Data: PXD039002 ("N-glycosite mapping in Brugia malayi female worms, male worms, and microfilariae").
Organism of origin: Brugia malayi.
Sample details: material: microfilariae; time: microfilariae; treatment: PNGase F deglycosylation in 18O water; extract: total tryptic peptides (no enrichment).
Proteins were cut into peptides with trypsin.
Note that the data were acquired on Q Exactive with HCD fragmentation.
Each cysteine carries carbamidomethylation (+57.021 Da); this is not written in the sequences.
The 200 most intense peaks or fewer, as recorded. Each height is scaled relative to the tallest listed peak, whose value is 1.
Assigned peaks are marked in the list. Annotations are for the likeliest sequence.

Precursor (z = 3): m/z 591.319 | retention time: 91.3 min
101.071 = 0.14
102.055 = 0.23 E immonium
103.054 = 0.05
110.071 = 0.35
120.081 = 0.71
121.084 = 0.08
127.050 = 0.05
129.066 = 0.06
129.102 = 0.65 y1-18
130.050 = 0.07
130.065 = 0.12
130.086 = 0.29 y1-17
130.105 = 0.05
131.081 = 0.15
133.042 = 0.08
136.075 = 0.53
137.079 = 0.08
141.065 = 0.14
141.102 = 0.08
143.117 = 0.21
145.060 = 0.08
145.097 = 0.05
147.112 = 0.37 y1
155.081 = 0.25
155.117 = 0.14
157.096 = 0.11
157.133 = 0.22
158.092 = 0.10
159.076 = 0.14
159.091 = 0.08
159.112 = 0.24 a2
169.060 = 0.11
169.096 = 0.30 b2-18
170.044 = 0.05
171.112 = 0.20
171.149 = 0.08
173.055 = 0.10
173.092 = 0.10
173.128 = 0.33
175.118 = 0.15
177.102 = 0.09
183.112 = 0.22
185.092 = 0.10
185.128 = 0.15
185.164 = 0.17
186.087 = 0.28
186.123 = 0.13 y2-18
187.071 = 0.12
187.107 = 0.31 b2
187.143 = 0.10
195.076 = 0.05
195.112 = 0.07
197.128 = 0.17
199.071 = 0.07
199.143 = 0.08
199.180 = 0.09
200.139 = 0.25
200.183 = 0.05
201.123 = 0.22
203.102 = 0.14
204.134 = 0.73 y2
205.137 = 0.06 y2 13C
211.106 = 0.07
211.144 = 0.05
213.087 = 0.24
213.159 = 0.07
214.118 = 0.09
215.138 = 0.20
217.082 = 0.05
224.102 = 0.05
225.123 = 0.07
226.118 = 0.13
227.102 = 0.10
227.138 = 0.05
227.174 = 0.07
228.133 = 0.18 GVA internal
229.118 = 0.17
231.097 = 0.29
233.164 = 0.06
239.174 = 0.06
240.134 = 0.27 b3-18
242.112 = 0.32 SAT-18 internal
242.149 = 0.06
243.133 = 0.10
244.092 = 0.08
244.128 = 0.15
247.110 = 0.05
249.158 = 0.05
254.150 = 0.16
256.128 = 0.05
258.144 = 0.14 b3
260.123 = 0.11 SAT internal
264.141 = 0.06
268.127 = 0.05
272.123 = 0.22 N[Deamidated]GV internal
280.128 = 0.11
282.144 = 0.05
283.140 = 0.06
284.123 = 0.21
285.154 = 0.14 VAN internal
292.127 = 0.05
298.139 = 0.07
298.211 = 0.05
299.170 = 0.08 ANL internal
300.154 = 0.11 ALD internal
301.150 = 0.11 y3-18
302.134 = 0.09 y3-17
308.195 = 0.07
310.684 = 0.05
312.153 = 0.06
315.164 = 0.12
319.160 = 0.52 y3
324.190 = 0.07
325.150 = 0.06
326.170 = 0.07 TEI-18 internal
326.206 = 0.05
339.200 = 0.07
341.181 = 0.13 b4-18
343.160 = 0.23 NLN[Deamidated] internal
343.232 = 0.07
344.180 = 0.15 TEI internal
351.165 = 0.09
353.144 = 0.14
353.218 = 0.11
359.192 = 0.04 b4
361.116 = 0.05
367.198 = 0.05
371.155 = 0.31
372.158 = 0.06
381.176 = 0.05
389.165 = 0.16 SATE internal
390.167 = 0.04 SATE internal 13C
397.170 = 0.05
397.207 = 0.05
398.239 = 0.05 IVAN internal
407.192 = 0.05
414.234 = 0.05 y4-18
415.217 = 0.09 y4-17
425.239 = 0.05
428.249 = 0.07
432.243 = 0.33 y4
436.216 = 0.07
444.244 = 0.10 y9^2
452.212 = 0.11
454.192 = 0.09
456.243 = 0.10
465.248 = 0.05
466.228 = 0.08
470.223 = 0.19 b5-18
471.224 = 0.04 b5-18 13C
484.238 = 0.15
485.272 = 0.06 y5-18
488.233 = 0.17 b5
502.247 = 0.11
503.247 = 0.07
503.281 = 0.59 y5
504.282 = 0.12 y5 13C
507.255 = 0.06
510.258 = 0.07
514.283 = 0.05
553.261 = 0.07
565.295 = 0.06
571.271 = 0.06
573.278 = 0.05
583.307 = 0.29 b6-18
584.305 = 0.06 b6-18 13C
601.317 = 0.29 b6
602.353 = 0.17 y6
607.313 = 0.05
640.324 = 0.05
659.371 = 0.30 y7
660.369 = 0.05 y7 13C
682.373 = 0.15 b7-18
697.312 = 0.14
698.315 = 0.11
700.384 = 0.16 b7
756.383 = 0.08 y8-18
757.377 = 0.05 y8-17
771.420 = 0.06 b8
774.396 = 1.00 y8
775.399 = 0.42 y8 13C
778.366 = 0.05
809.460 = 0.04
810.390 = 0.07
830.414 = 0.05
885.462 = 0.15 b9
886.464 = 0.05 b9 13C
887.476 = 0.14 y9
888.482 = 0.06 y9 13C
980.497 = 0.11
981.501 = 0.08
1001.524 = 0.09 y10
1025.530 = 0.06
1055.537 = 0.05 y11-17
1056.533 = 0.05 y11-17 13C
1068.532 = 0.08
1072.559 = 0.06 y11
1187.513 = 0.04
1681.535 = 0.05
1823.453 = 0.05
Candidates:
- VSATEIVANLN[Deamidated]GVALDGK (almost certain, 99%)
Modifications: deamidation on N11; Elemental formula: C76H130N20O28; Monoisotopic mass: 1770.9363 Da; Share of listed intensity explained: 45%; Bonds covered: 16 of 17; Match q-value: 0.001; Taxon: Brugia malayi; Observed mass: 1770.935 Da